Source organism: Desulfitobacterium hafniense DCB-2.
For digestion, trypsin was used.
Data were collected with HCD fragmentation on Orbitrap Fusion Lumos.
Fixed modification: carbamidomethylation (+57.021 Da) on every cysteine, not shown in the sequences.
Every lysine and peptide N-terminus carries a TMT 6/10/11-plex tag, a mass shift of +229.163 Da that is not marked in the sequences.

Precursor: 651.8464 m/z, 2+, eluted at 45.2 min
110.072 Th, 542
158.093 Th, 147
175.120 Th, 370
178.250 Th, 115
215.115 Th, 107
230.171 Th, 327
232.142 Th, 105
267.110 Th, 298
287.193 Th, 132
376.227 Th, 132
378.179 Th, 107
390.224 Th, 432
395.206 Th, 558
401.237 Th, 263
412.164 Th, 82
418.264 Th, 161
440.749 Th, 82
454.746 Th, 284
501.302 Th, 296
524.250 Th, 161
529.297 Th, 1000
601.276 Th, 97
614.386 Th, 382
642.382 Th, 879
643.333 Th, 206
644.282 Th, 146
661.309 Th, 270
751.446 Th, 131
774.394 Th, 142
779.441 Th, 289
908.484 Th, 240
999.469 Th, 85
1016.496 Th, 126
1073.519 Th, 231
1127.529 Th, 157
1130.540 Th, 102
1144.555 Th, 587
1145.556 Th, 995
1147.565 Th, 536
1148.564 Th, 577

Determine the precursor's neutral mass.
Multiplying (m/z − 1.00728) by 2 gives a neutral mass of 1301.678 Da.

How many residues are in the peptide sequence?
Residues: 9.

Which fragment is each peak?
ion	m/z
y1+	175.120
y2+	232.142
y3+	395.206
y4+	524.250
y5+	661.309
y6+	774.394
y8+	1016.496
b1+	287.193
b2+	401.237
b3+	529.297
b4+	642.382
b5+	779.441
b5++	390.224
b6+	908.484
b6++	454.746
y1-NH3+	158.093
y2-NH3+	215.115
y3-NH3+	378.179
y5-NH3+	644.282
y8-NH3+	999.469
a3+	501.302
a4+	614.386
a5+	751.446
prec-NH3++	643.333
HE internal	267.110
imm(H)	110.072
intact tag	230.171

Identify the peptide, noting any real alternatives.
  GNQIHEYGR (confident, 99%)

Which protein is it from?
Metal dependent phosphohydrolase (Dhaf_3336, B8G2K4), residues 233 to 241.